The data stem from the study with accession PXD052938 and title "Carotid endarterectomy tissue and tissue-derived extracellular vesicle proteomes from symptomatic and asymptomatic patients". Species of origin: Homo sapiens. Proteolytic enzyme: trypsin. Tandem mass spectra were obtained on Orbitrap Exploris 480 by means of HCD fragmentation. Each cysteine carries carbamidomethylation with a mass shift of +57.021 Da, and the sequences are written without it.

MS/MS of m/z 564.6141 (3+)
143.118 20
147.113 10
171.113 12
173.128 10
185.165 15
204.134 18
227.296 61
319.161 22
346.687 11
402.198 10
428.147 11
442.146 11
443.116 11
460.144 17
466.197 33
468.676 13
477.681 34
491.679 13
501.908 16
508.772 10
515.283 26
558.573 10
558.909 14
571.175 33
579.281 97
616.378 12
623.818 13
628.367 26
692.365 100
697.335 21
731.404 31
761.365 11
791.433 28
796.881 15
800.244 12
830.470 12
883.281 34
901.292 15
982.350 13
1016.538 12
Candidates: {"VAQM[+15.9949]TEDAVDAERLK": "99%"}
Modifications: oxidation on M4
Precursor mass error: +0.5 ppm
Organism: Homo sapiens
Cleavage: one end was not made by the enzyme
Peak assignments: [(147.113, "y_1"), (616.378, "y_5"), (731.404, "y_6"), (830.470, "y_7"), (1016.538, "y_9"), (508.772, "y_9^2"), (623.818, "y_11^2"), (697.335, "y_12^2"), (761.365, "y_13^2"), (796.881, "y_14^2"), (171.113, "b_2"), (143.118, "a_2")]